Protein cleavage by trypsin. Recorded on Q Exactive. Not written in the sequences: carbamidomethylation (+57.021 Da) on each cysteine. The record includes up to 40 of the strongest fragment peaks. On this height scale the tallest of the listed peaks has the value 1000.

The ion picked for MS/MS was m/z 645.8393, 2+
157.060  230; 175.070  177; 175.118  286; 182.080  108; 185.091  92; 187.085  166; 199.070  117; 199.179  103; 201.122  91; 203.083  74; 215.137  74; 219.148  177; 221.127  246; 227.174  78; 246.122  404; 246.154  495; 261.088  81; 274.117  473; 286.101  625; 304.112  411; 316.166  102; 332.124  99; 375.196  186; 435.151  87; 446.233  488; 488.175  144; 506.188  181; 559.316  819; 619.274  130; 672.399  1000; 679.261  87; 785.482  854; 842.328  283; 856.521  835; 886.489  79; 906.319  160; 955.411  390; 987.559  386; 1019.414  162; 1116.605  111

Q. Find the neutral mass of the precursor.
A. 1289.664 Da, from (m/z − 1.00728) × 2.

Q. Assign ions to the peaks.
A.
175.12 → y1
246.15 → y2
375.20 → y3
446.23 → y4
559.32 → y5
672.40 → y6
785.48 → y7
856.52 → y8
987.56 → y9
1116.61 → y10
175.07 → b2
304.11 → b3
435.15 → b4
506.19 → b5
619.27 → b6
157.06 → b2-H2O
286.10 → b3-H2O
488.18 → b5-H2O
199.18 → int(LI-CO)
203.08 → int(MA)
227.17 → int(LI)
261.09 → int(EM)
316.17 → int(MAL)
332.12 → int(EMA)

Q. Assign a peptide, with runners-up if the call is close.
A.
* SSEMALILAEAR (confidence 0.99)

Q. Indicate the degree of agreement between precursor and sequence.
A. The m/z should be 645.8397 in theory, so the error is -0.7 ppm.

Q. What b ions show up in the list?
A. b2, b3, b4, b5 and b6.

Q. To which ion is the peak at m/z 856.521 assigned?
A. m/z 856.521 is y8: the last 8 residues (ALILAEAR), charge 1+.

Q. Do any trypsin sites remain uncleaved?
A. No missed sites.